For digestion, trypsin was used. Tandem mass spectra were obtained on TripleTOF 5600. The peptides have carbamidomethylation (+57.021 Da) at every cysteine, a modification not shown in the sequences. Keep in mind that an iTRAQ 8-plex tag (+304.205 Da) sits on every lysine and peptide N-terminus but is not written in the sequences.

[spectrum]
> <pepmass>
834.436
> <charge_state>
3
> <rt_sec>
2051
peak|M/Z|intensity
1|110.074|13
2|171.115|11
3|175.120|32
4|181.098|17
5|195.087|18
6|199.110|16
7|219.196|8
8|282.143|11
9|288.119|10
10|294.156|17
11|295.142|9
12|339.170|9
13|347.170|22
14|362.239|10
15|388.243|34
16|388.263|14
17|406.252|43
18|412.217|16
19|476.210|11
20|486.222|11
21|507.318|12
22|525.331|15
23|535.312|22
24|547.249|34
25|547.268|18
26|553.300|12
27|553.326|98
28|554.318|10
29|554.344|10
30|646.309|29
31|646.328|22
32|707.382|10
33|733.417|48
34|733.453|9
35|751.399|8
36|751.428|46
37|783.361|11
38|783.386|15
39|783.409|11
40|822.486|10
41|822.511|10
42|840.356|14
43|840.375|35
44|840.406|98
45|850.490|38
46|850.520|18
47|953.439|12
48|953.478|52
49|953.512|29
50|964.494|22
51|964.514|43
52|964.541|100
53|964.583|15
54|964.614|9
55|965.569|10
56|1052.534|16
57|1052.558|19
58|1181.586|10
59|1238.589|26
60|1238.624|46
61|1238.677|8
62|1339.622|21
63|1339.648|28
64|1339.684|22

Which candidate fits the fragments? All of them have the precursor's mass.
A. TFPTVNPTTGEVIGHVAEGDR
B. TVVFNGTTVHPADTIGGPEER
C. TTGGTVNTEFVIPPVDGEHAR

Chosen: A (TFPTVNPTTGEVIGHVAEGDR). Number of matched b and y ions: 16 for A, 1 for B and 2 for C.

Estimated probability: 0.99
Identified fragments:
175.12	y1
347.17	y3
476.21	y4
547.25	y5
646.31	y6
783.39	y7
840.41	y8
953.48	y9
1052.56	y10
1181.59	y11
1238.62	y12
1339.65	y13
553.33	b2
751.43	b4
850.49	b5
964.54	b6
535.31	b2-18
733.42	b4-18
525.33	a2
195.09	internal-GH
288.12	internal-TGE
294.16	internal-GHV
412.22	internal-PTVN
486.22	internal-PTTGE
110.07	H immonium